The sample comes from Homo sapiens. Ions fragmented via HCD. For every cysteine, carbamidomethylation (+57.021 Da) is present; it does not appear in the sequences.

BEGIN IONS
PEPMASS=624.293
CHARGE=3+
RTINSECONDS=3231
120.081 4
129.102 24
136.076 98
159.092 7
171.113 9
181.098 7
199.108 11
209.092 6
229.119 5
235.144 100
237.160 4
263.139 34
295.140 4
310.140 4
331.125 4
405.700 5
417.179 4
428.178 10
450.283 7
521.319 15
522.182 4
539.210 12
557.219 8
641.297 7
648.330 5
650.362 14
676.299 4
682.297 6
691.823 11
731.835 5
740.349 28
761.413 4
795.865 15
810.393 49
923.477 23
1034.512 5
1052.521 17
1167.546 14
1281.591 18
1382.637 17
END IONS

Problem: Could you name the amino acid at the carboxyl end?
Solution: K = lysine.

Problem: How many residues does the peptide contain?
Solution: 15 residues long.

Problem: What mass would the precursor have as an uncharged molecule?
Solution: First m/z − 1.00728, then × 3: 1869.857 Da.

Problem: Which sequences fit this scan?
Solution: YVEPTNDEICEAFRK, probability 99%

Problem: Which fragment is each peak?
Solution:
mz,ion
120.08,immonium F
129.10,y1-H2O
136.08,immonium Y
171.11,internal PT-CO
181.10,internal PT-H2O
199.11,internal PT
229.12,internal VE
235.14,a2
263.14,b2
331.13,internal TND
405.70,y6²⁺
428.18,internal PTND
450.28,y3
521.32,y4
557.22,internal PTNDE
641.30,y10²⁺
650.36,y5
691.82,y11²⁺
731.84,y12-NH3²⁺
740.35,y12²⁺
795.87,y13-H2O²⁺
810.39,y6
923.48,y7
1034.51,y8-H2O
1052.52,y8
1167.55,y9
1281.59,y10
1382.64,y11

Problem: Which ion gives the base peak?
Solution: The m/z 235.144 peak is a2, meaning the first 2 residues (YV), charge 1+, minus CO.

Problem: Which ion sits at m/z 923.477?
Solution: The ion at m/z 923.477 is y7, corresponding to the last 7 residues (ICEAFRK), charge 1+.

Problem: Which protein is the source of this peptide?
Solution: Vitamin D-binding protein (GC, P02774), residues 136 to 150.

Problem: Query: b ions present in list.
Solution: b2.